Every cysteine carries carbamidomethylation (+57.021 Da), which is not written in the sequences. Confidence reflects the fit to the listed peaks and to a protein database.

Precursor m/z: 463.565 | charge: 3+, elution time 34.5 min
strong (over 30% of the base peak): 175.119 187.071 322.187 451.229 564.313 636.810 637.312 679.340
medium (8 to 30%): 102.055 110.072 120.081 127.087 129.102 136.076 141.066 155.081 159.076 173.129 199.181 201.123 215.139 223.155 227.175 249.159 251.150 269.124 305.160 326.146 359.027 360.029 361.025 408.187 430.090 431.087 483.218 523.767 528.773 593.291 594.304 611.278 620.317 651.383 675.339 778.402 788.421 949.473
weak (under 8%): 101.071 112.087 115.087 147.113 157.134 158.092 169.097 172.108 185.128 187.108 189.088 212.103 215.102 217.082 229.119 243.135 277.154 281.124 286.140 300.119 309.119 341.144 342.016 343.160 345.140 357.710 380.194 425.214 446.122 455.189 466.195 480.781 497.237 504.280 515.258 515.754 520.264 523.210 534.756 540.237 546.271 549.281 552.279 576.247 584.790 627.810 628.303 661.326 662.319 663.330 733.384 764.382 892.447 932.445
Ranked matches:
- ADVGPGNVDLEFR (99%)
Elemental formula: C60H93N17O21
Calculated mass: 1387.6732 Da
Intensity explained: 41%
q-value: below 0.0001
Source protein: Plectin/eS10 N-terminal domain-containing protein (NEZAVI_LOCUS1222, A0A9P0H1N8)
Position in protein: 134-146
Protein's organism: Nezara viridula
Measured neutral mass: 1387.673 Da
Order not shown by the fragments: A1-D2
Fragment annotation: y1 (175.119), y2 (322.187), y3 (451.229), y4 (564.313), y5 (679.340), y6 (778.402), y7 (892.447), y8 (949.473), y9(2+) (523.767), y10(2+) (552.279), b2 (187.071), b3 (286.140), b4 (343.160), b6 (497.237), b7 (611.278), y1-NH3 (158.092), y2-NH3 (305.160), y5-H2O (661.326), y5-NH3 (662.319), y8-NH3 (932.445), y9-NH3(2+) (515.258), a2 (159.076), internal-GPG (212.103), internal-PGN (269.124), internal-GPGN (326.146), internal-PGNVD (483.218), E immonium (102.055), R-NH3 immonium (112.087), F immonium (120.081)

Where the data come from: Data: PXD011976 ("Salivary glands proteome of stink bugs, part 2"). Species sampled: Nezara viridula. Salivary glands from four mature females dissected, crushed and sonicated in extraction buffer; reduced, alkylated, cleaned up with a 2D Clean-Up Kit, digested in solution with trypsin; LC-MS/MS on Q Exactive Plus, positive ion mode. Experimental condition: material: salivary glands; sex and stage: mature female; extract: soluble protein extract, trypsin digest. The proteins underwent trypsin digestion. Recorded on Q Exactive Plus.